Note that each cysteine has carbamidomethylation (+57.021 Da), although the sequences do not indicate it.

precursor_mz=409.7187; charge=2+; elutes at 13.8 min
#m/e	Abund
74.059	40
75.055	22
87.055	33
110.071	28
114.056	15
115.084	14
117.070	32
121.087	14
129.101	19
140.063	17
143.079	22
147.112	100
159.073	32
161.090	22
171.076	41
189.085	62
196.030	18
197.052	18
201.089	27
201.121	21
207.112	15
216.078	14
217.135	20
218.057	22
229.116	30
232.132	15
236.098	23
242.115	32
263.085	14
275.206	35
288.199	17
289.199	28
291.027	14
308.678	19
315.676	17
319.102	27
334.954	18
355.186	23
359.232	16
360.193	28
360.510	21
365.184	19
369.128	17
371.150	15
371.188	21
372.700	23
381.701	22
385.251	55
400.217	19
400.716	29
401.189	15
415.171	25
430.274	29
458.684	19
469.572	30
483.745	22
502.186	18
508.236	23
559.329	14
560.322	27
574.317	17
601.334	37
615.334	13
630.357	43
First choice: STAEAALR, probable
Elemental formula: C33H59N11O13 | Mass error: -8.0 ppm | Bonds covered: 5 of 7 | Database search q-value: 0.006 | Observed mass: 817.423 Da
Fragment matches: imm T 74.059, a2 161.090, b2-H2O 171.076, b2 189.085, a3 232.132, b3-H2O 242.115, y2 288.199, y6++ 315.676, y3 359.232, b4-H2O 371.150, parent-H2O++ 400.716, y4 430.274, y5 559.329, y6 630.357

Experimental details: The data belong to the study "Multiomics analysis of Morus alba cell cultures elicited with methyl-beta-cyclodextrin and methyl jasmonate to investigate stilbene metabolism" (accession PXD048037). The origin of the sample is Morus alba. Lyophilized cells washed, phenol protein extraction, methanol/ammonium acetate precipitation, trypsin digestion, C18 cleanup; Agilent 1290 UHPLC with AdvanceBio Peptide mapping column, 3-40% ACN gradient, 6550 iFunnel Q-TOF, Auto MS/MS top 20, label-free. Sample conditions: material: suspension culture cells; extract: total protein, phenol extraction, tryptic digest. The peptides come from proteins digested with trypsin. Instrument = 6550 iFunnel Q-TOF LC/MS; fragmentation = CID.